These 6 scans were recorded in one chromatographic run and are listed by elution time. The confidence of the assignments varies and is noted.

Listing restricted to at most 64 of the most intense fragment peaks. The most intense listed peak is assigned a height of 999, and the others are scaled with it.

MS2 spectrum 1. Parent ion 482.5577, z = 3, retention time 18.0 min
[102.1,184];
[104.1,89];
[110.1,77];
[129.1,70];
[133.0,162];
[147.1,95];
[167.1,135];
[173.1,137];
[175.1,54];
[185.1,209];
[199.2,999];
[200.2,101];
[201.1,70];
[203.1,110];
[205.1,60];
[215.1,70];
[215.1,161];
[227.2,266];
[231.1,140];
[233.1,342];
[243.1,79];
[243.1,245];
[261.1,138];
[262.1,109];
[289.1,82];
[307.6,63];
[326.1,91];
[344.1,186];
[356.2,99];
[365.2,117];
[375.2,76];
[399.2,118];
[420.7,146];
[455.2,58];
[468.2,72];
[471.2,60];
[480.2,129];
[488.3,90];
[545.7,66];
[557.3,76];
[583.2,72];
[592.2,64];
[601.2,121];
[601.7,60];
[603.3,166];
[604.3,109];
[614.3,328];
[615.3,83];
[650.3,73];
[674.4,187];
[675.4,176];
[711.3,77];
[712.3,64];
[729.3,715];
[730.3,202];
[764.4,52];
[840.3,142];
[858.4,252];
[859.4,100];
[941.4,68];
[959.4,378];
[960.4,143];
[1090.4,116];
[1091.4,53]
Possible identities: unidentified

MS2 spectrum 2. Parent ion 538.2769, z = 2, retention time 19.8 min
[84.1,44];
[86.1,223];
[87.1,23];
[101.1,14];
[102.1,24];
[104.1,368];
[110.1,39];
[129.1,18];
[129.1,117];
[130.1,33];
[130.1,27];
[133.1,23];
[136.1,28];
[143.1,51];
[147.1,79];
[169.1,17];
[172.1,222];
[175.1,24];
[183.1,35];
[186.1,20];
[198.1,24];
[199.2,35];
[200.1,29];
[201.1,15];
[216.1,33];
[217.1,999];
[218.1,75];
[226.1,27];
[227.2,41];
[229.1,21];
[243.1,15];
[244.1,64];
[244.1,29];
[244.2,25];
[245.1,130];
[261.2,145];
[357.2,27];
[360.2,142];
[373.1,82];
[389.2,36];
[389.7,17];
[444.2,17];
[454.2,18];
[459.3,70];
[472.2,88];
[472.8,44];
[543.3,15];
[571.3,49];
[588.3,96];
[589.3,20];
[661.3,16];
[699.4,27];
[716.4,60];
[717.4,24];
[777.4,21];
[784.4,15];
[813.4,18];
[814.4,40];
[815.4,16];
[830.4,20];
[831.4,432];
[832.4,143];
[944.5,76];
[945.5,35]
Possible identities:
#1 EDSKELIEI	0.30
#2 something unlisted	0.70
Peak identities:
[84.1,44] = unassigned;
[86.1,223] = immonium L/I;
[87.1,23] = unassigned;
[101.1,14] = unassigned;
[102.1,24] = a1;
[104.1,368] = unassigned;
[110.1,39] = unassigned;
[129.1,18] = unassigned;
[129.1,117] = unassigned;
[130.1,33] = unassigned;
[130.1,27] = unassigned;
[133.1,23] = unassigned;
[136.1,28] = unassigned;
[143.1,51] = unassigned;
[147.1,79] = unassigned;
[169.1,17] = unassigned;
[172.1,222] = unassigned;
[175.1,24] = unassigned;
[183.1,35] = unassigned;
[186.1,20] = unassigned;
[198.1,24] = unassigned;
[199.2,35] = unassigned;
[200.1,29] = unassigned;
[201.1,15] = unassigned;
[216.1,33] = unassigned;
[217.1,999] = a2;
[218.1,75] = unassigned;
[226.1,27] = unassigned;
[227.2,41] = b2-H2O;
[229.1,21] = unassigned;
[243.1,15] = unassigned;
[244.1,64] = unassigned;
[244.1,29] = unassigned;
[244.2,25] = unassigned;
[245.1,130] = b2;
[261.2,145] = y2;
[357.2,27] = unassigned;
[360.2,142] = unassigned;
[373.1,82] = y6(2+);
[389.2,36] = unassigned;
[389.7,17] = unassigned;
[444.2,17] = unassigned;
[454.2,18] = unassigned;
[459.3,70] = unassigned;
[472.2,88] = unassigned;
[472.8,44] = unassigned;
[543.3,15] = unassigned;
[571.3,49] = b5-H2O;
[588.3,96] = unassigned;
[589.3,20] = unassigned;
[661.3,16] = unassigned;
[699.4,27] = unassigned;
[716.4,60] = unassigned;
[717.4,24] = unassigned;
[777.4,21] = unassigned;
[784.4,15] = unassigned;
[813.4,18] = unassigned;
[814.4,40] = y7-NH3;
[815.4,16] = unassigned;
[830.4,20] = unassigned;
[831.4,432] = y7;
[832.4,143] = y7 isotope;
[944.5,76] = b8;
[945.5,35] = b8 isotope

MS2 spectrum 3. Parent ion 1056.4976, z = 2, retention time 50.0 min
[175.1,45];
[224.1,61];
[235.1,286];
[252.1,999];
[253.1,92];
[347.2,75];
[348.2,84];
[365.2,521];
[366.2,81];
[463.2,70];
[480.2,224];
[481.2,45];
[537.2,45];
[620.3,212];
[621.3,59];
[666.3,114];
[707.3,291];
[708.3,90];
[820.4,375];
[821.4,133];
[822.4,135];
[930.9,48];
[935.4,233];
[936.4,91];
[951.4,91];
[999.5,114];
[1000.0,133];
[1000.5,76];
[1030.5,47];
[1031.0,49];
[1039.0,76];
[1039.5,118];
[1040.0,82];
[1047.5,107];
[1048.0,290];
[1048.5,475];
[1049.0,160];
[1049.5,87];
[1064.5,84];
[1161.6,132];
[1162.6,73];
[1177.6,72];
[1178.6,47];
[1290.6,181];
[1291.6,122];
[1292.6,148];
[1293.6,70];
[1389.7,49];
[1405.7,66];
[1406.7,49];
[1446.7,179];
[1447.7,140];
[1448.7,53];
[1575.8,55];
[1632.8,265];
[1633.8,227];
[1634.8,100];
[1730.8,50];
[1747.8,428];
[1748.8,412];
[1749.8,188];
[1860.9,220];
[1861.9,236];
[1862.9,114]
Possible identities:
#1 NHLNGEGVEIIDISPMGC[+57.0215]R via the M+1 peak	0.90
Peak identities:
[175.1,45] = y1;
[224.1,61] = a2;
[235.1,286] = b2-NH3;
[252.1,999] = b2;
[253.1,92] = unassigned;
[347.2,75] = b3-H2O;
[348.2,84] = b3-NH3;
[365.2,521] = b3;
[366.2,81] = b3 isotope;
[463.2,70] = unassigned;
[480.2,224] = unassigned;
[481.2,45] = unassigned;
[537.2,45] = unassigned;
[620.3,212] = y5;
[621.3,59] = y5 isotope;
[666.3,114] = unassigned;
[707.3,291] = y6;
[708.3,90] = y6 isotope;
[820.4,375] = y7;
[821.4,133] = b8;
[822.4,135] = unassigned;
[930.9,48] = y17(2+);
[935.4,233] = y8;
[936.4,91] = y8 isotope;
[951.4,91] = unassigned;
[999.5,114] = y18(2+);
[1000.0,133] = unassigned;
[1000.5,76] = unassigned;
[1030.5,47] = y9-H2O;
[1031.0,49] = unassigned;
[1039.0,76] = unassigned;
[1039.5,118] = unassigned;
[1040.0,82] = unassigned;
[1047.5,107] = unassigned;
[1048.0,290] = prec-NH3(2+);
[1048.5,475] = y9;
[1049.0,160] = unassigned;
[1049.5,87] = unassigned;
[1064.5,84] = unassigned;
[1161.6,132] = y10;
[1162.6,73] = y10 isotope;
[1177.6,72] = unassigned;
[1178.6,47] = unassigned;
[1290.6,181] = y11;
[1291.6,122] = unassigned;
[1292.6,148] = unassigned;
[1293.6,70] = unassigned;
[1389.7,49] = y12;
[1405.7,66] = unassigned;
[1406.7,49] = unassigned;
[1446.7,179] = y13;
[1447.7,140] = y13 isotope;
[1448.7,53] = unassigned;
[1575.8,55] = y14;
[1632.8,265] = y15;
[1633.8,227] = y15 isotope;
[1634.8,100] = unassigned;
[1730.8,50] = unassigned;
[1747.8,428] = unassigned;
[1748.8,412] = unassigned;
[1749.8,188] = unassigned;
[1860.9,220] = unassigned;
[1861.9,236] = unassigned;
[1862.9,114] = unassigned

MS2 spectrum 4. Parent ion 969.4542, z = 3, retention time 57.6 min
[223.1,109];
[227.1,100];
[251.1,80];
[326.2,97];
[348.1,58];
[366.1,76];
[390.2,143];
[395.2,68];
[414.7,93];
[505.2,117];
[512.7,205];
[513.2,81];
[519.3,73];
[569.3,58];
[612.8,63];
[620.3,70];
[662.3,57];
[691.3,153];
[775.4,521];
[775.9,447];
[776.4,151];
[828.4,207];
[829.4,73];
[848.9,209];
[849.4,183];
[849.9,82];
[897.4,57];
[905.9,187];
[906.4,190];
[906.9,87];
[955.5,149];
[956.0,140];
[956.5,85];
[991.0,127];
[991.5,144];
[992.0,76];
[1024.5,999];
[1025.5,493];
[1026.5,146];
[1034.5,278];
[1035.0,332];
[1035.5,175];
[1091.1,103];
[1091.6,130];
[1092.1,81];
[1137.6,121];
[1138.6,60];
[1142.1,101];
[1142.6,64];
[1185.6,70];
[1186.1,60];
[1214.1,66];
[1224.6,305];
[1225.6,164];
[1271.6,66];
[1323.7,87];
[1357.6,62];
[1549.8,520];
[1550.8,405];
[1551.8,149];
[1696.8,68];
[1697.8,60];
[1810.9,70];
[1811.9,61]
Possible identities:
#1 YSDNGSTLSAVNFPEVSLPVHADDTNR via the M+1 peak	0.90
Peak identities:
[223.1,109] = a2;
[227.1,100] = unassigned;
[251.1,80] = b2;
[326.2,97] = unassigned;
[348.1,58] = b3-H2O;
[366.1,76] = b3;
[390.2,143] = y3;
[395.2,68] = unassigned;
[414.7,93] = y7(2+);
[505.2,117] = y4;
[512.7,205] = y9(2+);
[513.2,81] = unassigned;
[519.3,73] = b5-H2O;
[569.3,58] = y10(2+);
[612.8,63] = y11(2+);
[620.3,70] = y5;
[662.3,57] = y12(2+);
[691.3,153] = y6;
[775.4,521] = y14(2+);
[775.9,447] = unassigned;
[776.4,151] = unassigned;
[828.4,207] = y7;
[829.4,73] = y7 isotope;
[848.9,209] = y15(2+);
[849.4,183] = unassigned;
[849.9,82] = unassigned;
[897.4,57] = unassigned;
[905.9,187] = y16(2+);
[906.4,190] = unassigned;
[906.9,87] = unassigned;
[955.5,149] = y17(2+);
[956.0,140] = unassigned;
[956.5,85] = unassigned;
[991.0,127] = y18(2+);
[991.5,144] = unassigned;
[992.0,76] = unassigned;
[1024.5,999] = y9;
[1025.5,493] = y9 isotope;
[1026.5,146] = unassigned;
[1034.5,278] = y19(2+);
[1035.0,332] = unassigned;
[1035.5,175] = unassigned;
[1091.1,103] = y20(2+);
[1091.6,130] = unassigned;
[1092.1,81] = unassigned;
[1137.6,121] = y10;
[1138.6,60] = y10 isotope;
[1142.1,101] = unassigned;
[1142.6,64] = unassigned;
[1185.6,70] = unassigned;
[1186.1,60] = unassigned;
[1214.1,66] = unassigned;
[1224.6,305] = y11;
[1225.6,164] = y11 isotope;
[1271.6,66] = unassigned;
[1323.7,87] = y12;
[1357.6,62] = unassigned;
[1549.8,520] = y14;
[1550.8,405] = y14 isotope;
[1551.8,149] = unassigned;
[1696.8,68] = y15;
[1697.8,60] = y15 isotope;
[1810.9,70] = y16;
[1811.9,61] = y16 isotope

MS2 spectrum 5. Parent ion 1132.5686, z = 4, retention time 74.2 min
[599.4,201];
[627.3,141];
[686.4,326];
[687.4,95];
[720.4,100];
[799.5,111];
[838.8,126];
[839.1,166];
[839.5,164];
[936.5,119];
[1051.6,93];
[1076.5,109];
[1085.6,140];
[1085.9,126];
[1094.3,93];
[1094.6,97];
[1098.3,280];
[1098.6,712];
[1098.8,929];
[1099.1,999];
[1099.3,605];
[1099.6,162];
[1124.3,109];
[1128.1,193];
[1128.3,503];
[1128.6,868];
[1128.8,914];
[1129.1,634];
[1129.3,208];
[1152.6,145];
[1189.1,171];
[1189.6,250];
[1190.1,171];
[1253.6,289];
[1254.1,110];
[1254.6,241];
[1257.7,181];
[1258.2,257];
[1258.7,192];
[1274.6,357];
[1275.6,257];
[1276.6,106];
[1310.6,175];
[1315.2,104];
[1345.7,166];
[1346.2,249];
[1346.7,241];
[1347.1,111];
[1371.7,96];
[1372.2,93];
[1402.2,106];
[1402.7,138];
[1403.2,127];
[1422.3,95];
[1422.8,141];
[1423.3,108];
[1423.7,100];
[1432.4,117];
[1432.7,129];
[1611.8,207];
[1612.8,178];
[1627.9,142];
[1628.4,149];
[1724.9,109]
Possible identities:
#1 HPPFFSEMTAEPEAITDIHGANILAILGDSVTTDHISPAGNIK	0.90
Peak identities:
[599.4,201] = y6;
[627.3,141] = y12(2+);
[686.4,326] = y7;
[687.4,95] = y7 isotope;
[720.4,100] = y14(2+);
[799.5,111] = y8;
[838.8,126] = unassigned;
[839.1,166] = y25(3+);
[839.5,164] = unassigned;
[936.5,119] = y9;
[1051.6,93] = y10;
[1076.5,109] = unassigned;
[1085.6,140] = y32(3+);
[1085.9,126] = unassigned;
[1094.3,93] = unassigned;
[1094.6,97] = unassigned;
[1098.3,280] = unassigned;
[1098.6,712] = unassigned;
[1098.8,929] = unassigned;
[1099.1,999] = unassigned;
[1099.3,605] = unassigned;
[1099.6,162] = unassigned;
[1124.3,109] = unassigned;
[1128.1,193] = unassigned;
[1128.3,503] = unassigned;
[1128.6,868] = unassigned;
[1128.8,914] = unassigned;
[1129.1,634] = unassigned;
[1129.3,208] = unassigned;
[1152.6,145] = y11;
[1189.1,171] = y24(2+);
[1189.6,250] = unassigned;
[1190.1,171] = unassigned;
[1253.6,289] = y12;
[1254.1,110] = unassigned;
[1254.6,241] = unassigned;
[1257.7,181] = y25(2+);
[1258.2,257] = unassigned;
[1258.7,192] = unassigned;
[1274.6,357] = b11;
[1275.6,257] = b11 isotope;
[1276.6,106] = unassigned;
[1310.6,175] = unassigned;
[1315.2,104] = unassigned;
[1345.7,166] = b25(2+);
[1346.2,249] = unassigned;
[1346.7,241] = unassigned;
[1347.1,111] = unassigned;
[1371.7,96] = unassigned;
[1372.2,93] = y27(2+);
[1402.2,106] = b26(2+);
[1402.7,138] = unassigned;
[1403.2,127] = unassigned;
[1422.3,95] = y28(2+);
[1422.8,141] = unassigned;
[1423.3,108] = unassigned;
[1423.7,100] = unassigned;
[1432.4,117] = unassigned;
[1432.7,129] = unassigned;
[1611.8,207] = y16;
[1612.8,178] = y16 isotope;
[1627.9,142] = y32(2+);
[1628.4,149] = unassigned;
[1724.9,109] = y17

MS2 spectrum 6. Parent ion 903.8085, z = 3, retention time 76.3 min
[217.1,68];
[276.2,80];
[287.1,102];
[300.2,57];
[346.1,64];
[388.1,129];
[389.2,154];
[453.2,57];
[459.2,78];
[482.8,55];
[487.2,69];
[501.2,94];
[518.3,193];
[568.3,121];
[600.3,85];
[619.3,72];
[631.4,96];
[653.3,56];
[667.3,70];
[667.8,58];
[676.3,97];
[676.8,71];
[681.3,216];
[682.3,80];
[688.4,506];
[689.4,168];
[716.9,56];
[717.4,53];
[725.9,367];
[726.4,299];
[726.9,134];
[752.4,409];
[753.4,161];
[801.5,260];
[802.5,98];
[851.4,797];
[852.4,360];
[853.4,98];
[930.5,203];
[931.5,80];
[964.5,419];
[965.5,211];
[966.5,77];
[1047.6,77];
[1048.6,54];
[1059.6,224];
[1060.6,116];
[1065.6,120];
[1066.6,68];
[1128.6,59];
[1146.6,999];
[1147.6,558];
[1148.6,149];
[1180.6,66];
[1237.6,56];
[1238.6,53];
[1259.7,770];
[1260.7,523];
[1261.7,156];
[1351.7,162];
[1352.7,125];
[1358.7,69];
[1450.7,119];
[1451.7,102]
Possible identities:
#1 AMLHDIAVLTNGNVISEEIGLELEK via the M+1 peak	0.90
Peak identities:
[217.1,68] = unassigned;
[276.2,80] = y2;
[287.1,102] = unassigned;
[300.2,57] = unassigned;
[346.1,64] = unassigned;
[388.1,129] = unassigned;
[389.2,154] = y3;
[453.2,57] = b4;
[459.2,78] = unassigned;
[482.8,55] = b9(2+);
[487.2,69] = unassigned;
[501.2,94] = y4-NH3;
[518.3,193] = y4;
[568.3,121] = b5;
[600.3,85] = unassigned;
[619.3,72] = b12(2+);
[631.4,96] = y5;
[653.3,56] = a6;
[667.3,70] = unassigned;
[667.8,58] = unassigned;
[676.3,97] = b13(2+);
[676.8,71] = unassigned;
[681.3,216] = b6;
[682.3,80] = b6 isotope;
[688.4,506] = y6;
[689.4,168] = y6 isotope;
[716.9,56] = unassigned;
[717.4,53] = unassigned;
[725.9,367] = b14(2+);
[726.4,299] = unassigned;
[726.9,134] = unassigned;
[752.4,409] = b7;
[753.4,161] = b7 isotope;
[801.5,260] = y7;
[802.5,98] = y7 isotope;
[851.4,797] = b8;
[852.4,360] = b8 isotope;
[853.4,98] = unassigned;
[930.5,203] = y8;
[931.5,80] = y8 isotope;
[964.5,419] = b9;
[965.5,211] = b9 isotope;
[966.5,77] = unassigned;
[1047.6,77] = b10-H2O;
[1048.6,54] = b10-H2O isotope;
[1059.6,224] = y9;
[1060.6,116] = y9 isotope;
[1065.6,120] = b10;
[1066.6,68] = b10 isotope;
[1128.6,59] = unassigned;
[1146.6,999] = y10;
[1147.6,558] = y10 isotope;
[1148.6,149] = unassigned;
[1180.6,66] = unassigned;
[1237.6,56] = unassigned;
[1238.6,53] = unassigned;
[1259.7,770] = y11;
[1260.7,523] = y11 isotope;
[1261.7,156] = unassigned;
[1351.7,162] = unassigned;
[1352.7,125] = unassigned;
[1358.7,69] = y12;
[1450.7,119] = unassigned;
[1451.7,102] = unassigned

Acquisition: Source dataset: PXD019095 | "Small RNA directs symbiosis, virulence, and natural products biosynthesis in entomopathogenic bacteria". Sample species: Photorhabdus laumondii. The enzyme used for digestion was trypsin. MS used: Q Exactive. Fragment m/z values are accurate only to about 0.5.